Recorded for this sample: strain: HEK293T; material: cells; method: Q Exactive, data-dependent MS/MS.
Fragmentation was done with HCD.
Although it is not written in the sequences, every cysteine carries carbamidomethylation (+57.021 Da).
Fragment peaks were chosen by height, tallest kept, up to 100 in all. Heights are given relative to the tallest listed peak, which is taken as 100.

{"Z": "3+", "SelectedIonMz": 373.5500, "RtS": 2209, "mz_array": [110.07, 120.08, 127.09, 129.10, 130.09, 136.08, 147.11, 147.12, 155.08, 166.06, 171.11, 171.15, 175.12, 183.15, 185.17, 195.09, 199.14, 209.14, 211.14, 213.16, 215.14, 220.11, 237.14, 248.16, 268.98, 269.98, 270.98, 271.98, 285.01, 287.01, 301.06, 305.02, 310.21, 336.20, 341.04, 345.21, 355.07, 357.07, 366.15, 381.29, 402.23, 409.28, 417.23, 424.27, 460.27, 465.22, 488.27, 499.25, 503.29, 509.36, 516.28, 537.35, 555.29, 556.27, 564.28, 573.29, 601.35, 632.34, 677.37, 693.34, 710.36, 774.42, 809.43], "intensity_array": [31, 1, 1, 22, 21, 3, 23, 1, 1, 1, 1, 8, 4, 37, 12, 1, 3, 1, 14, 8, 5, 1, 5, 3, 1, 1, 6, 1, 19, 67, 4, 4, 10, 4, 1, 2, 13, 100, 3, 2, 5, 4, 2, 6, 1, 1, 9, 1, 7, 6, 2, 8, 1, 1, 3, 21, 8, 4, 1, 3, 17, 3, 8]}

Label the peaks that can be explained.
147.11 y1, 248.16 y2, 345.21 y3, 402.23 y4, 516.28 y5, 573.29 y6, 710.36 y7, 809.43 y8, 211.14 b2, 310.21 b3, 409.28 b4, 774.42 b8, 129.10 y1-H2O, 130.09 y1-NH3, 499.25 y5-NH3, 555.29 y6-H2O, 556.27 y6-NH3, 693.34 y7-NH3, 183.15 a2, 381.29 a4, 336.20 int. VVH, 366.15 int. HGNG, 110.07 imm. H

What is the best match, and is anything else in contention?
PIVVHGNGPTK 99%

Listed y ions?
y1, y2, y3, y4, y5, y6, y7 and y8.

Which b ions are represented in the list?
b2, b3, b4 and b8.

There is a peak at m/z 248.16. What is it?
Assignment for m/z 248.16: y2, i.e. the last 2 residues (TK), charge 1+.